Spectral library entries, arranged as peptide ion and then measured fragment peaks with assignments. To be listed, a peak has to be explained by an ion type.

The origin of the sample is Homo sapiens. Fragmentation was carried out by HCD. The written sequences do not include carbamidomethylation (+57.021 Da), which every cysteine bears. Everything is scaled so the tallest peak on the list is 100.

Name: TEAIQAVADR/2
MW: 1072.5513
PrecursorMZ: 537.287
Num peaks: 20
157.134 12 internal AI-CO
175.120 32 y1
185.129 6 internal AI
203.104 52 a2
231.099 89 b2
242.152 5 internal IQ
284.125 7 b3-H2O
302.136 80 b3
313.188 8 internal AIQ
321.173 9 y6-H2O++
361.184 20 y3
387.225 10 a4
415.220 7 b4
460.253 25 y4
531.292 61 y5
641.338 11 y6-H2O
642.324 21 y6-NH3
659.350 100 y6
772.435 46 y7
843.472 93 y8
Assignment confidence: 99%

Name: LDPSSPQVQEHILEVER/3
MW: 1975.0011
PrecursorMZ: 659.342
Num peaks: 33
110.072 8 immonium H
157.098 16 internal PS-CO
167.082 10 internal PS-H2O
175.120 13 y1
185.093 21 internal PS
201.124 23 a2
226.119 16 internal PQ
229.119 20 b2
254.114 24 internal PSS-H2O
272.125 11 internal PSS
304.163 5 y2
325.187 7 internal PQV
403.232 10 y3
532.276 11 y4
583.306 88 y15+++
626.345 12 y10++
626.844 13 y10++ iso1
645.359 33 y5
681.857 5 y11-NH3++
690.370 8 y11++
730.391 5 y12-NH3++
738.897 100 y12++
758.444 18 y6
773.408 8 y13-H2O++
782.413 57 y13++
817.422 6 y14-NH3++
825.929 49 y14++
865.950 5 y15-NH3++
874.456 42 y15++
895.501 17 y7
1024.543 16 y8
1152.605 24 y9
1251.680 12 y10
Assignment confidence: 99%

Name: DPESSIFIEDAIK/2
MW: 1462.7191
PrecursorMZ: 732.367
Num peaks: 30
102.055 25 immonium E
120.081 13 immonium F
129.102 20 y1-H2O
130.086 11 y1-NH3
147.112 25 y1
185.092 62 a2
195.076 17 b2-H2O
199.107 9 internal PE-CO
213.086 64 b2
227.102 23 internal PE
260.196 9 y2
261.159 10 internal IF
314.134 21 a3
324.117 19 b3-H2O
331.232 22 y3
342.128 64 b3
401.166 9 internal PESS
411.149 16 b4-H2O
446.260 26 y4
498.180 33 b5-H2O
516.192 8 b5
575.302 37 y5
611.264 16 b6-H2O
674.849 12 y12++
688.385 34 y6
835.453 100 y7
948.537 44 y8
1035.570 52 y9
1122.598 74 y10
1251.641 25 y11
Assignment confidence: 99%